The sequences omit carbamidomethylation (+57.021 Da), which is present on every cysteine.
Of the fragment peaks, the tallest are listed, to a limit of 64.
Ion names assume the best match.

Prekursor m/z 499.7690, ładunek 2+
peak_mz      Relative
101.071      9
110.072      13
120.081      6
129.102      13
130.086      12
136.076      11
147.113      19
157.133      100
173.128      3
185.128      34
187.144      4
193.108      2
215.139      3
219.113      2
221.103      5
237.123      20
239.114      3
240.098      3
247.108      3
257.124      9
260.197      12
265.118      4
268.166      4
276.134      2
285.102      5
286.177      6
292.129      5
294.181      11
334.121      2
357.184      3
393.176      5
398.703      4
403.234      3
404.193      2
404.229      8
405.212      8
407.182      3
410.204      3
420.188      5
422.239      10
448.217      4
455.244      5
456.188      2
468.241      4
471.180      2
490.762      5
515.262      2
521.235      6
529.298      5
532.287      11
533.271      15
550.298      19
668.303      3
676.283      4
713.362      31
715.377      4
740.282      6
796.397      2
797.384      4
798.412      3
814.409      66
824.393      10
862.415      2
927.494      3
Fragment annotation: 147.113 y1+ +K | 294.181 y2+ +F | 422.239 y3+ +Q | 550.298 y4+ +Q | 713.362 y5+ +Y | 357.184 y5++ | 814.409 y6+ +T | 927.494 y7+ +L | 185.128 b2+ +AL | 286.177 b3+ +T | 129.102 y1-H2O+ | 130.086 y1-NH3+ | 404.229 y3-H2O+ | 405.212 y3-NH3+ | 532.287 y4-H2O+ | 533.271 y4-NH3+ | 796.397 y6-H2O+ | 797.384 y6-NH3+ | 398.703 y6-H2O++ | 455.244 y7-H2O++ | 268.166 b3-H2O+ | 157.133 a2+ | 490.762 prec-H2O++ | 187.144 internal-LT-CO | 215.139 internal-LT | 237.123 internal-TY-CO | 247.108 internal-TY-H2O | 257.124 internal-QQ | 265.118 internal-TY | 276.134 internal-QF | 292.129 internal-YQ | 393.176 internal-TYQ | 404.193 internal-QQF | 420.188 internal-YQQ | 521.235 internal-TYQQ | 101.071 Imm-Q | 120.081 Imm-F | 136.076 Imm-Y
Peptide call: ALTYQQFK
Est. probability: 0.99
Formula: C47H71N11O13 | Cleavages seen: 7 of 7 | Protein's organism: Homo sapiens | Neutral mass: 997.523 Da

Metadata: The sample was prepared from Homo sapiens. The fragments were produced by HCD.